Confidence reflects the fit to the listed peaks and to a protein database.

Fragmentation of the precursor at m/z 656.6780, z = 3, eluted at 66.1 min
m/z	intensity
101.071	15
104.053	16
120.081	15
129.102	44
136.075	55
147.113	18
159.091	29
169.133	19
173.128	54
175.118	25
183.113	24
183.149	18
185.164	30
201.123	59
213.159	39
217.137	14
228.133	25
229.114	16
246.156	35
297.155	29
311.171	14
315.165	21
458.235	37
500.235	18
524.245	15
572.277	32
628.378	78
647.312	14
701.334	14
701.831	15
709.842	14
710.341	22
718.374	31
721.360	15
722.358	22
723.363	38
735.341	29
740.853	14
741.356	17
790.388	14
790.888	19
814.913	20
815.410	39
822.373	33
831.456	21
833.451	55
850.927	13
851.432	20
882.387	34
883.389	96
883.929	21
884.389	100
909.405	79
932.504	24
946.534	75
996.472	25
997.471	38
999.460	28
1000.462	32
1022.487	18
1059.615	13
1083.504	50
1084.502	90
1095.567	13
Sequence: VTGEHPVLIISSYNPDAR (prob. 0.99)
Monoisotopic mass: 1967.0112 Da
Precursor error: +0.5 ppm
Explained intensity: 32%
Termini: one end was not made by the enzyme
What each peak is:
m/z 909.405: y8
m/z 946.534: b9
m/z 201.123: b2
m/z 833.451: b8
m/z 136.075: Imm-Y
m/z 173.128: a2
m/z 458.235: y4
m/z 246.156: y2
m/z 822.373: y7
m/z 572.277: y5
m/z 735.341: y6
m/z 175.118: y1
m/z 183.113: b2-H2O
m/z 1022.487: y9
m/z 524.245: b5
m/z 1059.615: b10

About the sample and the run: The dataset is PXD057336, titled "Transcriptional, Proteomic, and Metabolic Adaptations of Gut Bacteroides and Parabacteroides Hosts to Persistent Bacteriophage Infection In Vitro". Cleavage enzyme: trypsin. Data were collected with HCD fragmentation on Orbitrap Exploris 480.